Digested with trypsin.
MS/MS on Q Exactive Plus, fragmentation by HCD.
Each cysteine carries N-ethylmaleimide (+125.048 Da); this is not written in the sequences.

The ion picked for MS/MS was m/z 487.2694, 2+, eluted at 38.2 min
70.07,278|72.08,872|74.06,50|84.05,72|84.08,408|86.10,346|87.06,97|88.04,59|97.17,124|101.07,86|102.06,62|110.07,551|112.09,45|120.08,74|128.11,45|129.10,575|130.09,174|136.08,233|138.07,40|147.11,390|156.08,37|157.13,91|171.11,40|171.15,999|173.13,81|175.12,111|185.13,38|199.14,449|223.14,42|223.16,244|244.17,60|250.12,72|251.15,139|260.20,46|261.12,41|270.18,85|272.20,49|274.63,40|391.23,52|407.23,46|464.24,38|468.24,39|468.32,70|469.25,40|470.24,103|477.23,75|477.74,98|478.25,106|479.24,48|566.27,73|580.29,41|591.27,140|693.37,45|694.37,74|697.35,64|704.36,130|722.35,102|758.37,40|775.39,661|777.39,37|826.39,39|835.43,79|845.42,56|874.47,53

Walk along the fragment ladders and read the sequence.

In neutral form, the 2+ precursor at m/z 487.2694 has a mass of 972.524 Da.

y ladder, starting at 19.018 for water plus a proton, read from the C-terminus:
y1 147.11: +128.09 = K
y 477.23: +330.12 = an unassigned stretch
y 591.27: +114.04 = N
y 704.36: +113.09 = L/I
y 775.39: +71.03 = A
y 874.47: +99.08 = V
Going from the last y ion to the whole peptide (MH+): 99.06 = V

b series from the N-terminal end, starting value H+ (1.007):
b2 199.14: +198.13 = maybe V + V
b3 270.18: +71.04 = A

Sequence with mass gaps: VVALN[330.12 Da]K. L is written for L/I.

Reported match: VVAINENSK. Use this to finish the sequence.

330.12: ENS, 330.118 by calculation
Its calculated mass is 972.524 Da, and the precursor gives 972.524.

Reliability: 99%
Fragment annotation:
mz,ion
72.08,imm V
84.05,imm E-H2O
84.08,imm K-NH3
86.10,imm L/I
87.06,imm N
102.06,imm E
129.10,y1-H2O+
130.09,y1-NH3+
147.11,y1+
157.13,internal AI-CO
171.11,internal VA
171.15,a2+
185.13,internal AI
199.14,b2+
270.18,b3+
477.23,y4+
591.27,y5+
704.36,y6+
758.37,y7-NH3+
775.39,y7+
874.47,y8+